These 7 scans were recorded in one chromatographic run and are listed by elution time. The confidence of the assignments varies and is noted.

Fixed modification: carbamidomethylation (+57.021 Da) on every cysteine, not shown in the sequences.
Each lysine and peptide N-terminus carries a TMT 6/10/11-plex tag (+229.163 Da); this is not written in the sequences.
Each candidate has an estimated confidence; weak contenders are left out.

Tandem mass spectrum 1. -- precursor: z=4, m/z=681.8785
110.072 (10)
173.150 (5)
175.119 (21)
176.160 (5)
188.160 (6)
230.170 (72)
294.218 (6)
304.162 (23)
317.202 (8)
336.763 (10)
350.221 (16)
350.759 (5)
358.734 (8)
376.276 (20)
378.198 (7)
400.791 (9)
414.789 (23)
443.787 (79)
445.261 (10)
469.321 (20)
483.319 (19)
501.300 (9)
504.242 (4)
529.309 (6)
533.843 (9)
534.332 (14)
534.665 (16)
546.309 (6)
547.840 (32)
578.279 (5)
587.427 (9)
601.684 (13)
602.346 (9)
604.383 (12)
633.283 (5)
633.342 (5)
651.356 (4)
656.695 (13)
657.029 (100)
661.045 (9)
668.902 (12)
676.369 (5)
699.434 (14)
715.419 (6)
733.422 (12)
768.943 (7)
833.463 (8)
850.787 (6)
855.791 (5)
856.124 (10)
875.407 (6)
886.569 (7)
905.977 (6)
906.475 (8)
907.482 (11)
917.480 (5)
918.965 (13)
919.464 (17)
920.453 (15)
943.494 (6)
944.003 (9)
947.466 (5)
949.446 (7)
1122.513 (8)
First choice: SQTSTADSDLKEDGIPSRK isolated at M+2 (confidence 99%)
PTMs: only the fixed ones | Molecular formula: C106[13C]12H199N28[15N]3O41 | Matched intensity: 41% | Order taken from the database: T5-D7, S8-D9, L10-E12, G14-I15, P16-R18
Fragment assignments:
230.170  cleaved tag
317.202  b1
350.221  y4-NH3 2+
358.734  y4 2+
376.276  y1
443.787  y6 2+
445.261  b2
501.300  y7 2+
534.332  y10 3+
534.665  y10 3+ isotope
546.309  b3
601.684  y12 3+
633.342  b4
699.434  y4-NH3
715.419  internal-DLKE
886.569  y6
918.965  b13 2+
919.464  b13 2+ isotope
920.453  b7
1122.513  b9

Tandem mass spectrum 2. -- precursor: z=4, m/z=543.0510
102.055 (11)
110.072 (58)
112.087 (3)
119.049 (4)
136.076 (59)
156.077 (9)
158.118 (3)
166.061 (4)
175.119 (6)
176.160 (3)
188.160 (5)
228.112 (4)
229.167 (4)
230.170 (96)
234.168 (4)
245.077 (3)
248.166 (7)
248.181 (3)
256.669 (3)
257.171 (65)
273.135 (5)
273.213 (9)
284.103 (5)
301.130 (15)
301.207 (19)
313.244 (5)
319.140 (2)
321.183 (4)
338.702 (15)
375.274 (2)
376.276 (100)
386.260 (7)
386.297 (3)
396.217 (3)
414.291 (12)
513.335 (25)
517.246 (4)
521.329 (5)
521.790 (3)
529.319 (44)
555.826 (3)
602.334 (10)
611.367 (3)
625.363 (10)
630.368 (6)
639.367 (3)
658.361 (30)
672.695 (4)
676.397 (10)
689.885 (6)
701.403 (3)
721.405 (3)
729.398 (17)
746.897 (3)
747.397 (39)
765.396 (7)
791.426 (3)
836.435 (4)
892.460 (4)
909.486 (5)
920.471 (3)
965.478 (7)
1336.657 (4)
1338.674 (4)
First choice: AIN(deam)EAYKEDYHK (confidence 99%)
PTMs: deamidation on N3 | Molecular formula: C90[13C]12H156N19[15N]3O29 | Matched intensity: 84% | Order taken from the database: none
Fragment assignments:
102.055  immonium E
110.072  immonium H
136.076  immonium Y
230.170  cleaved tag
245.077  internal-N(deam)E
257.171  y2 2+
273.135  internal-YH-CO
273.213  a1
301.130  internal-YH
301.207  b1
338.702  y3 2+
376.276  y1
386.297  a2
396.217  y4 2+
414.291  b2
513.335  y2
521.329  internal-YK
529.319  b3
602.334  internal-KED
625.363  b7 2+
630.368  a4
639.367  y6 2+
658.361  b4
676.397  y3
689.885  b8 2+
701.403  a5
721.405  internal-EAYK
729.398  b5
747.397  b9 2+
765.396  internal-YKED
791.426  y4
892.460  b6
920.471  y5

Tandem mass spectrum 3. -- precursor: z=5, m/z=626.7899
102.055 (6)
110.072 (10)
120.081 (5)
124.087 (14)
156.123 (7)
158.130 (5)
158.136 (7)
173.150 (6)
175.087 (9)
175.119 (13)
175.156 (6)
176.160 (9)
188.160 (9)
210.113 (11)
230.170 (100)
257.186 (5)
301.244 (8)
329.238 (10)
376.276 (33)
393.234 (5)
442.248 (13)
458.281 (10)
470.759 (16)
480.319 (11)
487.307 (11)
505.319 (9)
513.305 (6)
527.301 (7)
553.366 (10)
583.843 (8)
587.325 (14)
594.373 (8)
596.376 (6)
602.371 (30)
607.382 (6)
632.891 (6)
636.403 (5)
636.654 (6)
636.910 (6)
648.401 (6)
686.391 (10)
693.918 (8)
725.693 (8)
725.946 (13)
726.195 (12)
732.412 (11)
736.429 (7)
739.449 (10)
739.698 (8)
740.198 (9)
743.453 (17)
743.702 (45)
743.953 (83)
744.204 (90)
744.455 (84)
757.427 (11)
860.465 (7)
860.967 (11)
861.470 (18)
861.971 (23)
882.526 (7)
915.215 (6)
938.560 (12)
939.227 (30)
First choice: VEEVAVKEEIKVEKPEK isolated at M+1 (confidence 99%)
PTMs: only the fixed ones | Molecular formula: C128[13C]20H251N26[15N]5O40 | Matched intensity: 30% | Order taken from the database: V6-K7, I10-K11, V12-E13
Fragment assignments:
102.055  immonium E
230.170  cleaved tag
301.244  a1
329.238  b1
376.276  y1
458.281  b2
480.319  y4 2+
487.307  y2-H2O
505.319  y2
553.366  y8 3+
587.325  b3
594.373  y6 2+
596.376  y9 3+
602.371  y3
607.382  b7 2+
686.391  b4
736.429  b9 2+
757.427  b5

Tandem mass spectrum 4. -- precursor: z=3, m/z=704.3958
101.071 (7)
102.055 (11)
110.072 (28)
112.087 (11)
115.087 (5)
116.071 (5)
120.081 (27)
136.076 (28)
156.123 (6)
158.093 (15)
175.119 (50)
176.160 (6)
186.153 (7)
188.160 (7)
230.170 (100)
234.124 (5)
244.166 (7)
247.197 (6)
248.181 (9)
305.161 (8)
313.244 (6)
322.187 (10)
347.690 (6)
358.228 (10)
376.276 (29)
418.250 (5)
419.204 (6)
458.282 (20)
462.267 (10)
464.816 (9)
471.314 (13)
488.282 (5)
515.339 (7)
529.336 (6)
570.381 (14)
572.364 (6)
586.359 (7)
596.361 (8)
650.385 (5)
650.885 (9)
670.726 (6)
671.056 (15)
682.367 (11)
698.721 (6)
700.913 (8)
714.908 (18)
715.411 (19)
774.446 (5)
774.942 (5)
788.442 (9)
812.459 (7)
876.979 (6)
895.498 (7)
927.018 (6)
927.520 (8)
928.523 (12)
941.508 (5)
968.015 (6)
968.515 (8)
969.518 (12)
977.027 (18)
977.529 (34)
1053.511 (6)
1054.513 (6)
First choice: QLVPVRDQSLQ(deam)EELAR (confidence 25%); QLVPVRDQ(deam)SLQEELAR (confidence 25%); QLVPVRDQSLQEELAR isolated at M+1 (confidence 5%)
Fragment assignments, taking the likeliest candidate:
101.071  immonium Q
102.055  immonium E
112.087  immonium R-NH3
158.093  y1-NH3
175.119  y1
230.170  cleaved tag
358.228  b1
471.314  b2
488.282  y4
570.381  b3
698.721  precursor-NH3 3+
812.459  b12 2+
876.979  b13 2+

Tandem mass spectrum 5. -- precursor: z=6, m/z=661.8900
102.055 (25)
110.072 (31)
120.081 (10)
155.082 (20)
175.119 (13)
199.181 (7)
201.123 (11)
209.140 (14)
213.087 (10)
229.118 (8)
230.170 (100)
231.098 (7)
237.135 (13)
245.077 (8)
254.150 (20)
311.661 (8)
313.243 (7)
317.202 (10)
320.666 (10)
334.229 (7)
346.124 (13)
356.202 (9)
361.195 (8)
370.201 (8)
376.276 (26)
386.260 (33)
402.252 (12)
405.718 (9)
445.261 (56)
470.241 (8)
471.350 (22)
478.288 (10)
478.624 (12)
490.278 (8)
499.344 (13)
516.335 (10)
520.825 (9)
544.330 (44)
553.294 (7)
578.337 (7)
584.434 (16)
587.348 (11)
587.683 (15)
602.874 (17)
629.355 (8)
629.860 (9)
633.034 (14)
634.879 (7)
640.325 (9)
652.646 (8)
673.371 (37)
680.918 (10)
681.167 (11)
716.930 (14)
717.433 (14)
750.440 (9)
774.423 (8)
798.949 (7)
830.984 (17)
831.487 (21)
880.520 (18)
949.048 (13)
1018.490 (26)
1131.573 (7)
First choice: SQVETEDLILKPGVVHVIDIDRGEEKK isolated at M+3 (confidence 99%)
PTMs: only the fixed ones | Molecular formula: C165[13C]16H304N40[15N]4O53 | Matched intensity: 64% | Order taken from the database: E6-D7, I9-K11, P12-V15, I18-D19, I20-D21, R22-K26
Fragment assignments:
102.055  immonium E
110.072  immonium H
230.170  cleaved tag
254.150  internal-PGV
317.202  b1
346.124  internal-TED
376.276  y1
402.252  y6 3+
445.261  b2
478.288  y8 3+
478.624  y8 3+ isotope
490.278  internal-PGVVH
516.335  a3
544.330  b3
584.434  internal-ILK
587.348  y11 3+
587.683  y11 3+ isotope
602.874  y6 2+
633.034  y12 3+
673.371  b4
716.930  y8 2+
717.433  y8 2+ isotope
750.440  y16 3+
774.423  b5
830.984  y10 2+
831.487  y10 2+ isotope
880.520  y11 2+
949.048  y12 2+
1018.490  b7
1131.573  b8

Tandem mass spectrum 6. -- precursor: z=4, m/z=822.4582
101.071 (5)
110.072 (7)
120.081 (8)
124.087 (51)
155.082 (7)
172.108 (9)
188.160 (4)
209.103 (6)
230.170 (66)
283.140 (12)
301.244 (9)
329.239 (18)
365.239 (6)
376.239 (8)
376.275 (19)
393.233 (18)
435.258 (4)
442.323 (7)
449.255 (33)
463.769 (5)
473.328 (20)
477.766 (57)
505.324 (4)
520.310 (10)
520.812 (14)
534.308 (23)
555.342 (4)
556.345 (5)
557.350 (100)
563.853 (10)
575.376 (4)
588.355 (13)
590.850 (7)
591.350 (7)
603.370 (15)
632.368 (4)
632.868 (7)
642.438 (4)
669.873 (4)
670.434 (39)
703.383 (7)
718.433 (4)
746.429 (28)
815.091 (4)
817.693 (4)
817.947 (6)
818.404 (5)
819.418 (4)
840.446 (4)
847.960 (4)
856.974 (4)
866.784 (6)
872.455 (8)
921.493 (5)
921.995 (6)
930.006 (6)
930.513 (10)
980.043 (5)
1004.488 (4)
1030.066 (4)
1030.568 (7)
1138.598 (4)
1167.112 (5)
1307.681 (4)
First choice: VLDIPGQGSETVFNIENDRNNLRPK isolated at M+3 (confidence 80%)
Fragment assignments:
101.071  immonium Q
120.081  immonium F
230.170  cleaved tag
283.140  internal-PGQ
301.244  a1
329.239  b1
376.239  y7 3+
376.275  y1
442.323  b2
473.328  y2
555.342  y7-NH3 2+
557.350  b3
563.853  y7 2+
642.438  a4
669.873  y9-NH3 2+
670.434  b4
847.960  y12-NH3 2+
921.493  y13-NH3 2+
921.995  y13-NH3 2+ isotope
930.006  y13 2+
930.513  y13 2+ isotope
1030.066  y15 2+
1030.568  y15 2+ isotope
1307.681  y21 2+

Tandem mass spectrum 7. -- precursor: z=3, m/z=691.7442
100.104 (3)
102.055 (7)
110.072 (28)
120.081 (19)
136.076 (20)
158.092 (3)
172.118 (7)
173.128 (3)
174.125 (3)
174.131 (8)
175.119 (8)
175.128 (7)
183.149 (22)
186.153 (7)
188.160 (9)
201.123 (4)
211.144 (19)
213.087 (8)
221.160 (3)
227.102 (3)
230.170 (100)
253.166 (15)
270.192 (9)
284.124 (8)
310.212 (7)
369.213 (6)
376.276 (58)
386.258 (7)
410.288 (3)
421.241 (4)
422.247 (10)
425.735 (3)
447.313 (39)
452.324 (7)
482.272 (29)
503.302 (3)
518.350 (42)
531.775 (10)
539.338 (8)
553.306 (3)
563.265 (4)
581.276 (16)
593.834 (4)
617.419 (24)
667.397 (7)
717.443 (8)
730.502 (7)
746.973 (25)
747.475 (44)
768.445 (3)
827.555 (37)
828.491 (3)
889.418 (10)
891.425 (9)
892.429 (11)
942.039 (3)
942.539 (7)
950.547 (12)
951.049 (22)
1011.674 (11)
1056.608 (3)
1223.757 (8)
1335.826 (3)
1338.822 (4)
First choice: unknown

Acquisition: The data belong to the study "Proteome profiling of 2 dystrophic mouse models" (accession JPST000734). The sample analysed here came from Mus musculus. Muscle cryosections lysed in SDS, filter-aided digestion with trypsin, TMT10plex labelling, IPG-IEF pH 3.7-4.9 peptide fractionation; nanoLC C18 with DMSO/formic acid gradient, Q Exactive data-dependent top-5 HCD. The sample: strain: C57BL/6 background; material: tibialis anterior muscle; health: mixed: healthy and Duchenne muscular dystrophy models; multiplexed genotypes: wild type, mdx, mdx52 (3 mice each); fraction: IEF fraction 68. Proteins were subjected to digestion with trypsin. The instrument was Q Exactive, and the fragmentation method was HCD.